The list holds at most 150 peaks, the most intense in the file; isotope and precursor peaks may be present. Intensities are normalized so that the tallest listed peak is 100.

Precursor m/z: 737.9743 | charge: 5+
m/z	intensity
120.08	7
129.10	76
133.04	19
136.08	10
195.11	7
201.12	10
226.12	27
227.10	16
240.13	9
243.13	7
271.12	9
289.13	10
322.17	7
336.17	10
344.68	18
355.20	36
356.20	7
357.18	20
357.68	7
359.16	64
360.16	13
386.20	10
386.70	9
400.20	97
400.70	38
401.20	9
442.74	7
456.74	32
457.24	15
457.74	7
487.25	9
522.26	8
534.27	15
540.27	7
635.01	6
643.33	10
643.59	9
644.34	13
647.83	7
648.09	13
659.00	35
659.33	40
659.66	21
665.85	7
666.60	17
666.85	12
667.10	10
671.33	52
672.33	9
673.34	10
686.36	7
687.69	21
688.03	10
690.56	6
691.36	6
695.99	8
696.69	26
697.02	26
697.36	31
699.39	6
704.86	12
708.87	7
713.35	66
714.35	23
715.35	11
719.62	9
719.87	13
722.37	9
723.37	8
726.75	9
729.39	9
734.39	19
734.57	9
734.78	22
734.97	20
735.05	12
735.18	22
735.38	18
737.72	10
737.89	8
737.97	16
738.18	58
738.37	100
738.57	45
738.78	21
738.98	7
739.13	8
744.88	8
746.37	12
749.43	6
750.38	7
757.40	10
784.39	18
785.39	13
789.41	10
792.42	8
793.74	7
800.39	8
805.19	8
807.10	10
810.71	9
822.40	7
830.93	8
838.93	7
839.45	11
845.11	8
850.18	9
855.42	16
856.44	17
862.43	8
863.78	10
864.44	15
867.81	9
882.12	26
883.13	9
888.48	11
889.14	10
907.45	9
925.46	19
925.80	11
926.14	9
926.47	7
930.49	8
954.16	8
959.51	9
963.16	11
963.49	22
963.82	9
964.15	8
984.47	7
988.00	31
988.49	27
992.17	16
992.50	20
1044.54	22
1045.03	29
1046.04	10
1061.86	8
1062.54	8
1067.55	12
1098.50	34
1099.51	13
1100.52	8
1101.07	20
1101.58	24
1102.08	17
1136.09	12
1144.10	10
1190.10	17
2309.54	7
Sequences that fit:
  DRVYHQLMGHRPQLENLLC[Carbamidomethyl]KVNEAAPEKPQD	near certain, 99%
Theoretical neutral mass: 3684.8253 Da
Precursor error: +2.7 ppm
Intensity explained: 56%
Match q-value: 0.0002
Residues whose order the peaks leave open: D1-Y4, G9-Q13, L14-N16, C19-V21, P26-E27, P29-D31
Ions assigned: imm. C(cam) (133.04) | imm. Y (136.08) | internal PQ (226.12) | internal PE (227.10) | internal AAP (240.13) | internal LE (243.13) | internal C[Carbamidomethyl]K (289.13) | b5²⁺ (336.17) | internal PEK (355.20) | internal PEK isotope (356.20) | y6²⁺ (357.18) | y6²⁺ isotope (357.68) | y3 (359.16) | y3 isotope (360.16) | b6²⁺ (400.20) | b6²⁺ isotope (400.70) | b6²⁺ 2nd isotope (401.20) | b7²⁺ (456.74) | b7²⁺ isotope (457.24) | b7²⁺ 2nd isotope (457.74) | y4 (487.25) | b8²⁺ (522.26) | b4 (534.27) | b13³⁺ (540.27) | a5 (643.33) | b16³⁺ (659.00) | b16³⁺ isotope (659.33) | b16³⁺ 2nd isotope (659.66) | b5 (671.33) | b5 isotope (672.33) | b17³⁺ (696.69) | b17³⁺ isotope (697.02) | b17³⁺ 2nd isotope (697.36) | y6 (713.35) | y6 isotope (714.35) | y6 2nd isotope (715.35) | b18³⁺ (734.39) | precursor-NH3⁵⁺ (734.57) | precursor-NH3⁵⁺ isotope (734.78) | precursor-NH3⁵⁺ 2nd isotope (734.97) | precursor-NH3⁵⁺ 3rd isotope (735.18) | precursor⁵⁺ (737.97) | precursor⁵⁺ isotope (738.18) | y7 (784.39) | y7 isotope (785.39) | y8 (855.42) | y15²⁺ (856.44) | y24³⁺ (925.46) | y24³⁺ isotope (925.80) | y24³⁺ 2nd isotope (926.14) | y24³⁺ 3rd isotope (926.47) | y25³⁺ (963.16) | y25³⁺ isotope (963.49) | y25³⁺ 2nd isotope (963.82) | y25³⁺ 3rd isotope (964.15) | y9 (984.47) | b16²⁺ (988.00) | b16²⁺ isotope (988.49) | b17²⁺ (1044.54) | y10 (1098.50) | y10 isotope (1099.51) | y10 2nd isotope (1100.52) | b18²⁺ (1101.07) | b18²⁺ isotope (1101.58) | b18²⁺ 2nd isotope (1102.08)

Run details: Digest: Asp-N. Setup: Orbitrap Exploris 480, HCD.